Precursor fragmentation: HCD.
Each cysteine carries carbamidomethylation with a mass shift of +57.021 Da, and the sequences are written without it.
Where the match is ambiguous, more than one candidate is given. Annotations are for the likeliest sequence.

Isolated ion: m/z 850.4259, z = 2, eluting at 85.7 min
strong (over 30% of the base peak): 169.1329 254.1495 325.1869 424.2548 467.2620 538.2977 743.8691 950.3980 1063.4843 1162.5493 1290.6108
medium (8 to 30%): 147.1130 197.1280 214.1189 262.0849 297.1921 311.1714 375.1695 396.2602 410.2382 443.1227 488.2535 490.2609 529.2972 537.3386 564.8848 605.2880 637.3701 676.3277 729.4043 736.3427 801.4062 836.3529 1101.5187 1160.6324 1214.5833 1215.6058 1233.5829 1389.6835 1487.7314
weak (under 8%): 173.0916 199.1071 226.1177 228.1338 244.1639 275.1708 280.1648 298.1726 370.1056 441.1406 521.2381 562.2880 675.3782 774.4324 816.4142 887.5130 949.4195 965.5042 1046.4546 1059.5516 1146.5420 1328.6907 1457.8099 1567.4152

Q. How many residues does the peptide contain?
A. 17 amino acid residues.

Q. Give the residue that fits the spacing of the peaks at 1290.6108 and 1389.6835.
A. A difference of 99.0727 is observed; it matches valine (V), residue mass 99.0684.

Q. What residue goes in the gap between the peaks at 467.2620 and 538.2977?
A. Gap of 71.0357 observed, consistent with residue mass 71.0371 for alanine (A).

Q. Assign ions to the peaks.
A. 147.1130 [y1]; 169.1329 [internal PV-CO]; 197.1280 [internal PV]; 214.1189 [b2]; 228.1338 [internal IN]; 254.1495 [internal PVG]; 275.1708 [y3]; 311.1714 [b3]; 325.1869 [internal PVGA]; 410.2382 [b4]; 424.2548 [internal PVGAV]; 467.2620 [b5]; 490.2609 [y5]; 537.3386 [internal PVGAVI]; 538.2977 [b6]; 605.2880 [y6]; 637.3701 [b7]; 676.3277 [y7]; 743.8691 [y15^2]; 836.3529 [y8]; 950.3980 [y9]; 1046.4546 [y10-NH3]; 1063.4843 [y10]; 1162.5493 [y11]; 1233.5829 [y12]; 1290.6108 [y13]; 1389.6835 [y14]

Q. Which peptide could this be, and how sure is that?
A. [+43.0058]-GLPVGAVINCADNTGAK
Certainty: very high

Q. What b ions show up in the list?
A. b2, b3, b4, b5, b6 and b7.